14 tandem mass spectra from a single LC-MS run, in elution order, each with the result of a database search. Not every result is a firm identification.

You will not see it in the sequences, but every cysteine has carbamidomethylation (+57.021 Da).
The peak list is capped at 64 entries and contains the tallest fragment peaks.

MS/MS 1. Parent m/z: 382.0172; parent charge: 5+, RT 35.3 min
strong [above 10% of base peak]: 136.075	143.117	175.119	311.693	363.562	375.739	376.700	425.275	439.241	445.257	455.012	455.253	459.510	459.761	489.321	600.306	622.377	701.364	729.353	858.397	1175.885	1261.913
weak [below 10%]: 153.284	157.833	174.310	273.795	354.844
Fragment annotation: 175.119: y1 +R, 622.377: y5, 311.693: y5^2, 375.739: y6^2 +K, 425.275: y7^2 +V, 489.321: y8^2 +K
Likeliest peptide: AGLREGSEEKVKPPRPR (90%)
Theoretical neutral mass: 1905.0544 Da | Mass error: -2.5 ppm | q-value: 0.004 | Protein: Band 4.1-like protein 1 (Epb41l1, Q9Z2H5) | Organism: Mus musculus | Measured neutral mass: 1905.050 Da

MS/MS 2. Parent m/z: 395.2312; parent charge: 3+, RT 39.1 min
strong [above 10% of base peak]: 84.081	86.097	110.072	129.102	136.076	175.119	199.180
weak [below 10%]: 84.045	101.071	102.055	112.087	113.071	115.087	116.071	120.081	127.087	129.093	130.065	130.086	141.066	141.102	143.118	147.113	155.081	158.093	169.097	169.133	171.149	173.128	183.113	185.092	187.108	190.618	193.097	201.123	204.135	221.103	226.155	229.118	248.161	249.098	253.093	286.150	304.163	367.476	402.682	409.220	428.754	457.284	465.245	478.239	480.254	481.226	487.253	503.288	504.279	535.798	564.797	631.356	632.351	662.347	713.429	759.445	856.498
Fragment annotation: 175.119: y1 +R, 503.288: y4 +SIQ, 631.356: y5 +Q, 759.445: y6 +K, 856.498: y7 +P, 428.754: y7^2, 535.798: y9^2 +DV, 229.118: b2 +LD, 158.093: y1-NH3, 286.150: y2-NH3, 201.123: a2, 84.045: imm Q-NH3, 84.081: imm K-NH3, 86.097: imm L/I, 101.071: imm Q, 112.087: imm R-NH3
Likeliest peptide: LDVPKQSIQR (99%)
Theoretical neutral mass: 1182.6721 Da | Mass error: -0.3 ppm | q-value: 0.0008 | Protein: Actin-related protein 2/3 complex subunit 1A (Arpc1a, Q9R0Q6) | Organism: Mus musculus | Measured neutral mass: 1182.672 Da

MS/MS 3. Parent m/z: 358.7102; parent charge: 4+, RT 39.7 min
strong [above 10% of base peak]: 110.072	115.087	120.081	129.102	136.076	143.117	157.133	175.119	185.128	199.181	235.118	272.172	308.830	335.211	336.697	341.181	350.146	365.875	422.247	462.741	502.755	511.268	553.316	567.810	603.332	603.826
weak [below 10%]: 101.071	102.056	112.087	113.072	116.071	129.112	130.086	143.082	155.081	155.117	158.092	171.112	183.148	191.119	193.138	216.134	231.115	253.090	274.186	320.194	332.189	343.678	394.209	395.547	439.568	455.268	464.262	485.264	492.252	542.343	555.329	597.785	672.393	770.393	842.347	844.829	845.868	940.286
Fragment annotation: 175.119: y1 +R, 274.186: y2 +V, 672.393: y5 +NRQ, 336.697: y5^2, 394.209: y6^2 +D, 462.741: y7^2 +H, 308.830: y7^3, 511.268: y8^2 +P, 341.181: y8^3, 567.810: y9^2 +L, 603.332: y10^2 +A, 158.092: y1-NH3, 770.393: y6-NH3, 502.755: y8-NH3^2, 199.181: a2, 350.146: int. PHD, 101.071: imm Q, 110.072: imm H, 112.087: imm R-NH3
Likeliest peptide: IIALPHDNRQVR (99%)
Theoretical neutral mass: 1430.8106 Da | Mass error: +0.7 ppm | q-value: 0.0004 | Protein: WD repeat-containing protein 37 (Wdr37, Q8CBE3) | Organism: Mus musculus | Measured neutral mass: 1430.812 Da

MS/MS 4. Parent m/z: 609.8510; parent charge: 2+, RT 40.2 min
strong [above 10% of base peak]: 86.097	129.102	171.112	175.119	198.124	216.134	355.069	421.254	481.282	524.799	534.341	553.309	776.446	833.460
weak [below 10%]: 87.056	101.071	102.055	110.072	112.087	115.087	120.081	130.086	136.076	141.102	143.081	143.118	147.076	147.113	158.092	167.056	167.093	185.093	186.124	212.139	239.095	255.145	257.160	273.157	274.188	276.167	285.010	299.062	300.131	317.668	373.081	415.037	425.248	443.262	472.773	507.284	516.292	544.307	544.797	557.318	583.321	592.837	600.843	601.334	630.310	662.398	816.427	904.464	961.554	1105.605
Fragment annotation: 175.119: y1 +R, 274.188: y2 +V, 421.254: y3 +F, 534.341: y4 +I, 662.398: y5 +Q, 776.446: y6 +N, 833.460: y7 +G, 961.554: y8 +K, 481.282: y8^2, 524.799: y9^2 +S, 1105.605: y10 +G, 553.309: y10^2, 171.112: b2 +LG, 443.262: b5 +SKG, 158.092: y1-NH3, 257.160: y2-NH3, 816.427: y7-NH3, 472.773: y8-NH3^2, 516.292: y9-NH3^2, 544.307: y10-H2O^2, 544.797: y10-NH3^2, 425.248: b5-H2O, 143.118: a2, 600.843: precursor-H2O^2, 601.334: precursor-NH3^2, 186.124: int. KG, 198.124: int. SK-H2O, 216.134: int. SK, 255.145: int. GSK-H2O, 273.157: int. GSK, 300.131: int. GNQ, 86.097: imm L/I, 87.056: imm N, 101.071: imm Q, 112.087: imm R-NH3, 120.081: imm F
Likeliest peptide: LGSKGNQIFVR (99%)
Theoretical neutral mass: 1217.6881 Da | Mass error: -0.5 ppm | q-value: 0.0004 | Protein: Myelin expression factor 2 (Myef2, Q8C854) | Organism: Mus musculus | Measured neutral mass: 1217.687 Da

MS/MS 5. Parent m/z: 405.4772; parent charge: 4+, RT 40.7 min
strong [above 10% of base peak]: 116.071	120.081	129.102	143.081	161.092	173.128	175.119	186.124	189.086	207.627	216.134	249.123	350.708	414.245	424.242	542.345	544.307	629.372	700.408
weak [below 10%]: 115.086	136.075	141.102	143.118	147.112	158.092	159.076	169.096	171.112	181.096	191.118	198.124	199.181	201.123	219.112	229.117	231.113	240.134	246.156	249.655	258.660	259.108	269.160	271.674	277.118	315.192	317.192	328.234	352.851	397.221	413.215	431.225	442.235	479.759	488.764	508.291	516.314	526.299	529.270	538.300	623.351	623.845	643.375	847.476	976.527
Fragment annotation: 175.119: y1 +R, 246.156: y2 +A, 317.192: y3 +A, 414.245: y4 +P, 207.627: y4^2, 542.345: y5 +K, 271.674: y5^2, 629.372: y6 +S, 315.192: y6^2, 700.408: y7 +A, 350.708: y7^2, 847.476: y8 +F, 424.242: y8^2, 976.527: y9 +E, 488.764: y9^2, 538.300: y10^2 +V, 623.351: y12^2 +GI, 189.086: b2 +ST, 431.225: b5 +GKG, 544.307: b6 +I, 643.375: b7 +V, 158.092: y1-NH3, 397.221: y4-NH3, 479.759: y9-H2O^2, 413.215: b5-H2O, 526.299: b6-H2O, 161.092: a2, 516.314: a6, 115.086: int. AA-CO, 141.102: int. PA-CO, 143.081: int. AA, 143.118: int. GI-CO, 159.076: int. TG, 169.096: int. PA, 171.112: int. GI, 186.124: int. GK, 191.118: int. FA-CO, 198.124: int. SK-H2O, 201.123: int. VE-CO, 216.134: int. SK, 219.112: int. FA, 229.117: int. VE, 240.134: int. PAA, 249.123: int. EF-CO, 259.108: int. EF-H2O, 277.118: int. EF, 120.081: imm F
Likeliest peptide: STGKGIVEFASKPAAR (99%)
Theoretical neutral mass: 1617.8839 Da | Mass error: -2.6 ppm | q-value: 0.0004 | Protein: Splicing factor, proline- and glutamine-rich (Sfpq, Q8VIJ6) | Organism: Mus musculus | Measured neutral mass: 1617.880 Da

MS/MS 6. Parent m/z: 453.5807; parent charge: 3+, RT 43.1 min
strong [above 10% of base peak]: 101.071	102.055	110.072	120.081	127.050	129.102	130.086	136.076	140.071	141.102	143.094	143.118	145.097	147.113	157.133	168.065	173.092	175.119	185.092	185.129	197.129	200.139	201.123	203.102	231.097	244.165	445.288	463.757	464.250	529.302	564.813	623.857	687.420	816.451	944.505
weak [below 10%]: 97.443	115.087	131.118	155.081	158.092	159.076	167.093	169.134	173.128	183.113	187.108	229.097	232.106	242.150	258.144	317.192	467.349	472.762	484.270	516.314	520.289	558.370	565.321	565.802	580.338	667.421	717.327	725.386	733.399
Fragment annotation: 175.119: y1 +R, 317.192: y3 +AA, 445.288: y4 +K, 558.370: y5 +L, 687.420: y6 +E, 816.451: y7 +E, 944.505: y8 +Q, 472.762: y8^2, 529.302: y9^2 +L, 564.813: y10^2 +A, 231.097: b2 +TE, 158.092: y1-NH3, 463.757: y8-H2O^2, 464.250: y8-NH3^2, 520.289: y9-H2O^2, 203.102: a2, 101.071: imm Q, 102.055: imm E
Likeliest peptide: TEALQEELKAAR (99%)
Theoretical neutral mass: 1357.7201 Da | Mass error: +0.1 ppm | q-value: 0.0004 | Protein: Microtubule cross-linking factor 3 (Mtcl3, Q6NZL0) | Organism: Mus musculus | Measured neutral mass: 1357.720 Da

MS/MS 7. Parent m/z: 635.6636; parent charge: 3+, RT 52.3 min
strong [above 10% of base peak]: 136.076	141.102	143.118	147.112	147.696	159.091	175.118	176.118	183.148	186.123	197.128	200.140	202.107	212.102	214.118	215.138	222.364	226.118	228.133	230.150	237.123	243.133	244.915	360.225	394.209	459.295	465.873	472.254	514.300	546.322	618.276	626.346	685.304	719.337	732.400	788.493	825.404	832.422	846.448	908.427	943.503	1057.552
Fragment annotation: 147.112: y1 +K, 360.225: y3 +NV, 459.295: y4 +V, 230.150: y4^2, 546.322: y5 +S, 732.400: y6 +W, 846.448: y7 +N, 943.503: y8 +P, 472.254: y8^2, 1057.552: y9 +N, 243.133: b2 +LE, 215.138: a2, 186.123: int. NV-CO, 212.102: int. NP, 214.118: int. NV, 136.076: imm Y, 159.091: imm W
Likeliest peptide: LEYTKNVNPNWSVNVK (99%)
Theoretical neutral mass: 1903.9792 Da | Mass error: -5.4 ppm | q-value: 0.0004 | Protein: Serine/threonine-protein kinase DCLK1 (Dclk1, Q9JLM8) | Organism: Mus musculus | Measured neutral mass: 1903.969 Da

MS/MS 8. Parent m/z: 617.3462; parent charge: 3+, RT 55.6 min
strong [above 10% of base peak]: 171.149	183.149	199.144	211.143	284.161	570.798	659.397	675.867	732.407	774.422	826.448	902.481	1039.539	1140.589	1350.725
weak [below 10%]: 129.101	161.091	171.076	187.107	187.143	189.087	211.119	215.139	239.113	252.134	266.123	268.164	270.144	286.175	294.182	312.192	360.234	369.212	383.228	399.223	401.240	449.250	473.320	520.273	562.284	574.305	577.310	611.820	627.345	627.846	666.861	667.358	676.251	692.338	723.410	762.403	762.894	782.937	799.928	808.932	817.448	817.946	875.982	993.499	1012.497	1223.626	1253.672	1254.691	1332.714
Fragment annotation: 360.234: y3 +RGK, 473.320: y4 +L, 659.397: y5 +W, 774.422: y6 +D, 902.481: y7 +Q, 1039.539: y8 +H, 520.273: y8^2, 1140.589: y9 +T, 570.798: y9^2, 1253.672: y10 +I, 627.345: y10^2, 1350.725: y11 +P, 675.867: y11^2, 732.407: y12^2 +L, 782.937: y13^2 +T, 826.448: y14^2 +S, 875.982: y15^2 +V, 199.144: b2 +VV, 286.175: b3 +S, 129.101: y1-H2O, 187.107: y2-NH3, 562.284: y9-NH3^2, 1332.714: y11-H2O, 666.861: y11-H2O^2, 667.358: y11-NH3^2, 817.448: y14-H2O^2, 268.164: b3-H2O, 369.212: b4-H2O, 171.149: a2, 161.091: int. ST-CO, 171.076: int. ST-H2O, 183.149: int. LP-CO, 187.143: int. TL-CO, 189.087: int. ST, 211.119: int. TH-CO, 211.143: int. LP, 215.139: int. TL, 239.113: int. TH, 266.123: int. HQ, 294.182: int. TLP-H2O, 312.192: int. TLP, 399.223: int. STLP, 401.240: int. VSTL, 449.250: int. PITH, 577.310: int. PITHQ, 692.338: int. PITHQD, 627.846: y10^2 M+1, 817.946: y14-H2O^2 M+1
Likeliest peptide: VVSTLPITHQDWLRGK (99%)
Theoretical neutral mass: 1849.0210 Da | Mass error: -2.3 ppm | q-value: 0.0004 | Measured neutral mass: 1849.017 Da

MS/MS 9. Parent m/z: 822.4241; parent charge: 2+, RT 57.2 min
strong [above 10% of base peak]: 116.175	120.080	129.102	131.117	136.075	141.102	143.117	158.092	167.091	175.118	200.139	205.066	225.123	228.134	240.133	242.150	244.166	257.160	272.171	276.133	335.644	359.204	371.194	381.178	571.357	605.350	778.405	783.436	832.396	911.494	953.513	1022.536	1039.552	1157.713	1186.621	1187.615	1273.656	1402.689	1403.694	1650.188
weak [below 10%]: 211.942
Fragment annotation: 175.118: y1 +R, 272.171: y2 +P, 359.204: y3 +S, 571.357: y5 +VI, 783.436: y7 +PD, 911.494: y9 +GA, 1039.552: y10 +Q, 1186.621: y11 +F, 1273.656: y12 +S, 1402.689: y13 +E, 242.150: b2 +LQ, 371.194: b3 +E, 158.092: y1-NH3, 1022.536: y10-NH3, 225.123: b2-NH3, 276.133: int. FQ, 120.080: imm F, 1187.615: y11 M+1, 1403.694: y13 M+1
Likeliest peptide: LQESFQGAPDVISPR (99%)
Theoretical neutral mass: 1642.8315 Da | Mass error: +1.3 ppm | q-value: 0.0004 | Protein: Tripartite motif-containing protein 46 (Trim46, Q7TNM2) | Organism: Mus musculus | Measured neutral mass: 1642.834 Da

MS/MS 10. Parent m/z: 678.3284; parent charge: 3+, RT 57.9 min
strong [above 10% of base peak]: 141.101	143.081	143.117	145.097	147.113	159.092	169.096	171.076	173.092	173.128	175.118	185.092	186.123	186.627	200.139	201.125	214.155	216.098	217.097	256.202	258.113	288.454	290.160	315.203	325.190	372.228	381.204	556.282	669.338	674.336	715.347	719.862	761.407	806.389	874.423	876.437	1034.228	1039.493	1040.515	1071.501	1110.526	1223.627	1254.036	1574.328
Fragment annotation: 175.118: y1 +R, 761.407: y6, 381.204: y6^2, 876.437: y7 +D, 1039.493: y8 +Y, 1110.526: y9 +A, 1223.627: y10 +I, 669.338: y11^2 +N, 719.862: y12^2 +T, 173.092: b2 +TA, 145.097: a2, 200.139: int. AK, 216.098: int. TN
Likeliest peptide: TASTSFTNIAYDLCAKNR (99%)
Theoretical neutral mass: 2031.9684 Da | Mass error: -2.5 ppm | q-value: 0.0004 | Protein: Heparan sulfate 2-O-sulfotransferase 1 (Hs2st1, Q8R3H7) | Organism: Mus musculus | Measured neutral mass: 2031.963 Da

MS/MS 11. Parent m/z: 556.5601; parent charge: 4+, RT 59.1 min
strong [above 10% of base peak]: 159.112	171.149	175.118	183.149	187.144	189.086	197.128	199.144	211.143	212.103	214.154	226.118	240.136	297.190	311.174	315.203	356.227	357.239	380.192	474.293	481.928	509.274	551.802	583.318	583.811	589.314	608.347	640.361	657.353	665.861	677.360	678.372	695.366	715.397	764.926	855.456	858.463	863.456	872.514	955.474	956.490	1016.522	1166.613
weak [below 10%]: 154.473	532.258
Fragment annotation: 315.203: y3 +PAK, 551.802: y9^2, 665.861: y11^2 +DL, 715.397: y12^2 +V, 764.926: y13^2 +V, 197.128: b2 +VP, 509.274: b5 +TPN, 608.347: b6 +V, 695.366: b7 +S, 297.190: y3-H2O, 657.353: y11-NH3^2, 677.360: b7-H2O, 311.174: int. PNV
Likeliest peptide: VPTPNVSVVDLTCRLEKPAK (90%)
Theoretical neutral mass: 2222.2093 Da | Mass error: +0.9 ppm | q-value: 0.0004 | Measured neutral mass: 2222.211 Da

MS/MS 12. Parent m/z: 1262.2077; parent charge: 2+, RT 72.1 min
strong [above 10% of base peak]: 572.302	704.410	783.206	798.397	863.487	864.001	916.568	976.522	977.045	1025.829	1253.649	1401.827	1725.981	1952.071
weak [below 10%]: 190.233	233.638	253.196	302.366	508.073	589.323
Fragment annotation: 704.410: y6, 916.568: y8 +VL, 1401.827: y12, 1725.981: y15 +PQV, 863.487: y15^2, 1952.071: y17 +PE, 572.302: b6, 798.397: b8 +PE
Likeliest peptide: KGSALDPEPQVKLEDVLPLAFTR (60%)
Measured neutral mass: 2522.401 Da

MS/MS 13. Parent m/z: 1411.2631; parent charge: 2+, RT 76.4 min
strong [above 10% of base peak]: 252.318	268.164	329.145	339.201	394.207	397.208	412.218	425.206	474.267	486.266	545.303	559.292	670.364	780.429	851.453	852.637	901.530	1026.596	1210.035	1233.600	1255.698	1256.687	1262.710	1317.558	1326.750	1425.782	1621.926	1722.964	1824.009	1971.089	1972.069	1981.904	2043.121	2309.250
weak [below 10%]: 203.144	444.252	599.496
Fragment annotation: 474.267: y4, 545.303: y5 +A, 1026.596: y10, 1255.698: y13 +SAA, 1326.750: y14 +A, 1425.782: y15 +V, 1621.926: y17 +PV, 1722.964: y18 +T, 1824.009: y19 +T, 1971.089: y20 +F, 2309.250: y24, 780.429: b8, 851.453: b9 +A, 425.206: b4-NH3, 268.164: int. PGL, 329.145: int. AQE, 339.201: int. APGL, 486.266: int. PGLAF
Likeliest peptide: LAQEAPGLAFTTPVVASAAPVATLAPTTR (90%)
Theoretical neutral mass: 2820.5385 Da | Mass error: -9.5 ppm | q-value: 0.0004 | Protein: Calmodulin-regulated spectrin-associated protein 3 (Camsap3, Q80VC9) | Organism: Mus musculus | Measured neutral mass: 2820.512 Da

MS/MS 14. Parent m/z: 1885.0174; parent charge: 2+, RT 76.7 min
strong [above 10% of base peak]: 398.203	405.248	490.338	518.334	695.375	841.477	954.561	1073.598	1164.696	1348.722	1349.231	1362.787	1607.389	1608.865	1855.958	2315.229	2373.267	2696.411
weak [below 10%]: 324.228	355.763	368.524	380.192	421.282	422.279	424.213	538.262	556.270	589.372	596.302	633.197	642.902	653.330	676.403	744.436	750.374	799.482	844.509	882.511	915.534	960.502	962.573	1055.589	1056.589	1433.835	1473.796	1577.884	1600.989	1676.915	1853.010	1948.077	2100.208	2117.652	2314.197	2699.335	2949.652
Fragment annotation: 841.477: y9, 954.561: y10 +L, 1164.696: y12 +PL, 1362.787: y14 +PT, 1433.835: y15 +A, 1577.884: y17 +GS, 2696.411: y29, 1348.722: y29^2, 1607.389: y34^2, 556.270: b6, 653.330: b7 +P, 750.374: b8 +P, 960.502: b10 +PL, 1073.598: b11 +L, 538.262: b6-H2O, 1055.589: b11-H2O, 324.228: int. PLL, 398.203: int. PATQ, 405.248: int. PPPL, 421.282: int. PPLL, 518.334: int. PPPLL, 1349.231: y29^2 M+1
Likeliest peptide: ASPATQPPPLLPPSTPGPDATVVGSAPTPLLPPSATAAVK (90%)
Theoretical neutral mass: 3768.0349 Da | Mass error: -3.9 ppm | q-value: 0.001 | Protein: KH domain-containing, RNA-binding, signal transduction-associated protein 1 (Khdrbs1, Q60749) | Organism: Mus musculus | Measured neutral mass: 3768.020 Da

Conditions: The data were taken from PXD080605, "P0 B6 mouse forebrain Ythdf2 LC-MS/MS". Species sampled: Mus musculus. Proteins were proteolysed with trypsin. Acquisition: HCD on Q Exactive Plus.